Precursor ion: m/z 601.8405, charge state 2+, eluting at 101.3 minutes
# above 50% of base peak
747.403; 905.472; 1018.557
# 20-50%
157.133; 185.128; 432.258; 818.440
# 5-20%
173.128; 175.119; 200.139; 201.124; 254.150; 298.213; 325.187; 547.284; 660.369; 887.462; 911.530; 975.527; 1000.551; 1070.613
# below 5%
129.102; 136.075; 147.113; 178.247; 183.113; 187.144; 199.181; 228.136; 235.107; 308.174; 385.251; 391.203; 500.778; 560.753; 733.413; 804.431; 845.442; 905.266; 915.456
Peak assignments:
175.119  y1
432.258  y4
547.284  y5
660.369  y6
747.403  y7
818.440  y8
905.472  y9
1018.557  y10
185.128  b2
298.213  b3
887.462  y9-H2O
1000.551  y10-H2O
500.778  y10-H2O++
157.133  a2
173.128  internal LS-CO
183.113  internal LS-H2O
201.124  internal LS
What it could be:
1) AILSASLDGTVR - 99%
Precursor error: -0.2 ppm; Cleavages seen: 8 of 11; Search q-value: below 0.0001; Taxon: Caenorhabditis elegans; Order not shown by the fragments: A1-I2, G9-V11

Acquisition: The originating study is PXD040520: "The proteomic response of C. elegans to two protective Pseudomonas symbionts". Material from Caenorhabditis elegans was analysed. The study asks how two protective Pseudomonas isolates from the natural C. elegans microbiota change the host proteome. Wild-type worms were raised on peptone-free medium plates with lawns of P. lurida MYb11, P. fluorescens MYb115 or the control E. coli OP50, and were harvested as young adults, with four biological replicates per diet. Sample details: material: whole body; genotype: wild type; treatment: Pseudomonas lurida MYb11; time: 12 h post L4 (young adult); medium: peptone-free medium plates. Digest: trypsin. Measured on Orbitrap Fusion Lumos (HCD).